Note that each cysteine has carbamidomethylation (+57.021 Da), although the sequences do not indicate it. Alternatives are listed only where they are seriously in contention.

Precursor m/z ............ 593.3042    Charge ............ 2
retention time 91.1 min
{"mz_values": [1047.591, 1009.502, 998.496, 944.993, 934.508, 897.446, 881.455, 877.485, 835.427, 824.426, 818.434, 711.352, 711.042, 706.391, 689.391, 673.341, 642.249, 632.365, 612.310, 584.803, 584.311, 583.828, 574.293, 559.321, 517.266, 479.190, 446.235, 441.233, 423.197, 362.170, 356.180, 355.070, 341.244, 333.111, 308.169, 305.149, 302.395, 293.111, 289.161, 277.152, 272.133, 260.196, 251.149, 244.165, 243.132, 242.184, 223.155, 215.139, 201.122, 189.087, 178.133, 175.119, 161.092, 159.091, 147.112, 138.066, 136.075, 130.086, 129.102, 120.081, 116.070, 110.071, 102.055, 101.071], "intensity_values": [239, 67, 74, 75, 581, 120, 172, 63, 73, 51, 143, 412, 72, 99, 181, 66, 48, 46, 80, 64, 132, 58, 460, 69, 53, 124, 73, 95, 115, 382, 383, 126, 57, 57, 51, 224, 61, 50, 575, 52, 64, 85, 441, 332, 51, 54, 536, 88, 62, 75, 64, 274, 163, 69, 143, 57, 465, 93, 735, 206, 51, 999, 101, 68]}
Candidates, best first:
- [+27.9949]-YLGLHGLDNR	0.85
Elemental formula: C52H80N16O16
Calculated monoisotopic mass: 1184.5938 Da
Precursor error: +0.0 ppm
Intensity explained: 54%
Observed mass: 1184.594 Da
Order taken from the database: Y1-L2, G6-D8
Peak annotations: H immonium at 110.071 | y2 at 289.161 | internal LH-CO at 223.155 | Y immonium at 136.075 | y5 at 574.293 | internal LH at 251.149 | y6 at 711.352 | y6++ at 356.180 | b3 at 362.170 | y1 at 175.119 | b2 at 305.149 | y8 at 881.455 | a5 at 584.311 | b8 at 897.446 | internal HGLD at 423.197 | y8++ at 441.233 | b5 at 612.310 | y2-NH3 at 272.133 | a2 at 277.152 | internal GLH at 308.169

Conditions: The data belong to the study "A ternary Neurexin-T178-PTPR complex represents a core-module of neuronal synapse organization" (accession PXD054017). Species in the dataset: Mus musculus and Rattus norvegicus. Experimental condition: material: brain membrane fraction; treatment: none (input membranes); method: Q Exactive HF-X, HCD top25. Digestion: trypsin. Peptides were fragmented with HCD.